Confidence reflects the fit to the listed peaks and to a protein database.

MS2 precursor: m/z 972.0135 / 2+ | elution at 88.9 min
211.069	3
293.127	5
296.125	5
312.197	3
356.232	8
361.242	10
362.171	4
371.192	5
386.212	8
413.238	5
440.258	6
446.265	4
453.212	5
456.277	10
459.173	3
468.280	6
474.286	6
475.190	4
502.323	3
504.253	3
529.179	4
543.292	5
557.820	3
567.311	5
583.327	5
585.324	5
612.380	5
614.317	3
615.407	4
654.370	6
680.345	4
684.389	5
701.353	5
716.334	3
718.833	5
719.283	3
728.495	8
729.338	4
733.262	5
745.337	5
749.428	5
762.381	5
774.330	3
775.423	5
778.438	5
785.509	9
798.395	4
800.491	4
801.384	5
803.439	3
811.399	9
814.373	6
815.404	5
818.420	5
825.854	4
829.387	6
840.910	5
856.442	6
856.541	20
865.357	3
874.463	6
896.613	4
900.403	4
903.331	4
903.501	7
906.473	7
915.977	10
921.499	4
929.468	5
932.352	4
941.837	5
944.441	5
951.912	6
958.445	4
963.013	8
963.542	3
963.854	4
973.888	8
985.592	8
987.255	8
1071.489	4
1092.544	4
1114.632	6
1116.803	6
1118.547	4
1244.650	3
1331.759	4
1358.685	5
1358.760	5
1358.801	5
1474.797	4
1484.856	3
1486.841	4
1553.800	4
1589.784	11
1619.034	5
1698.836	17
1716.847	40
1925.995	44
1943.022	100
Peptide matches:
- LLQTEDEEEAGLLELLK | 99%
PTMs: none; Formula: C85H143N19O32; Mass error: -1.1 ppm; Share of listed intensity explained: 40%; Cleavages seen: 10 of 16; Source protein: Exportin-2 (LOC109099024, A0A8C1Y5N2); Neutral mass: 1942.012 Da
Assignments: internal EAGL at 371.192, internal GLLE at 413.238, b4 at 456.277, internal EEEA at 459.173, y4 at 502.323, y10++ at 557.820, b5-H2O at 567.311, b5 at 585.324, y5 at 615.407, y6 at 728.495, y7 at 785.509, b7 at 829.387, y8 at 856.541, y16-H2O++ at 906.473, b8 at 958.445, parent-H2O++ at 963.013, y9 at 985.592, y10 at 1114.632, y12 at 1358.685, y15-H2O at 1698.836, y15 at 1716.847, parent at 1943.022

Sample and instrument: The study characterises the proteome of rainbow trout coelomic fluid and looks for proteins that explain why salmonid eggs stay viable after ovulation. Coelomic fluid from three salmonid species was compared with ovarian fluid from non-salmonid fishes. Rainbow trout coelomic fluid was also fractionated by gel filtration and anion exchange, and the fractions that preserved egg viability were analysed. The protein sample was treated with trypsin for digestion. Measured on timsTOF Pro.